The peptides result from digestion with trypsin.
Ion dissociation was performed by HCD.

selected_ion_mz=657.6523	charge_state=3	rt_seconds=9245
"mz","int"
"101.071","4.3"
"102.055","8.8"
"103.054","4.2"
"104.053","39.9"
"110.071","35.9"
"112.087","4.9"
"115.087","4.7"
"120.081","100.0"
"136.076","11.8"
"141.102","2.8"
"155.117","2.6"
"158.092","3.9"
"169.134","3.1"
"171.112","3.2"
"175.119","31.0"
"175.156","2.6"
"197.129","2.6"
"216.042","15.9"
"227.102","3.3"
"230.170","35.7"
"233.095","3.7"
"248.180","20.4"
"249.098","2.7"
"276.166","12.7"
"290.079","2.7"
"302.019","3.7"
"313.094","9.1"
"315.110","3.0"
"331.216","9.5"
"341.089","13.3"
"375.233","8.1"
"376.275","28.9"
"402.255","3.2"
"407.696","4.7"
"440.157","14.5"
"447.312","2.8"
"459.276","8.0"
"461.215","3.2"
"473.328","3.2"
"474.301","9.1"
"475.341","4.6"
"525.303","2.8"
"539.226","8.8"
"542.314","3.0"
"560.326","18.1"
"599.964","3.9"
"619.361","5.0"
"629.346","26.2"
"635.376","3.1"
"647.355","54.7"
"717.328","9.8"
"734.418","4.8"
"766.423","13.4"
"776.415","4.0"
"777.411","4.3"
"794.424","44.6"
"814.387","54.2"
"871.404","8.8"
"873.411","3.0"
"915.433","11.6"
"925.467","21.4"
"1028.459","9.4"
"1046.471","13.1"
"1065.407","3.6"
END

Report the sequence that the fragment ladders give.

Given a precursor m/z of 657.6523 and a charge of 3+, the neutral mass equals 1969.935 Da.

y series (read from the C-terminus; start 19.018, water plus a proton):
y1 175.119: +156.101 = R
y2 276.166: +101.047 = T
y3 375.233: +99.067 = V
y4 474.301: +99.068 = V
y5 717.328: +243.027 = Y(+79.97)
y6 814.387: +97.059 = P
y7 915.433: +101.046 = T
y8 1046.471: +131.038 = M
From the last y ion to the intact peptide (MH+): 924.47 = a stretch that the mass alone does not identify

b-ion series, N-terminus onward, starting at 1.007 (a proton):
b1 331.216: +330.209 = T with the terminal +229.16
b2 402.255: +71.039 = A
b3 459.276: +57.021 = G
b4 560.326: +101.050 = T
b5 647.355: +87.029 = S
b6 794.424: +147.069 = F
b7 925.467: +131.043 = M

The peptide assignment is [TMT6plex]-TAGTSFMMTPY[Phospho]VVTR, for which the calculated mass is 1969.925 Da.

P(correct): 99%
Labelled peaks:
y1+: 175.12
y2+: 276.17
y3+: 375.23
y4+: 474.30
y5+: 717.33
y6+: 814.39
y6++: 407.70
y7+: 915.43
y8+: 1046.47
b1+: 331.22
b2+: 402.26
b3+: 459.28
b4+: 560.33
b5+: 647.36
b6+: 794.42
b7+: 925.47
y1-NH3+: 158.09
y8-H2O+: 1028.46
b4-H2O+: 542.31
b5-H2O+: 629.35
b6-H2O+: 776.42
a5+: 619.36
int(MT): 233.10
int(PY[Phospho]-CO): 313.09
int(PY[Phospho]): 341.09
int(PY[Phospho]V): 440.16
int(PY[Phospho]VV): 539.23
imm(M): 104.05
imm(R-NH3): 112.09
imm(F): 120.08
imm(Y): 136.08
imm(Y(ph)): 216.04
cleaved tag: 230.17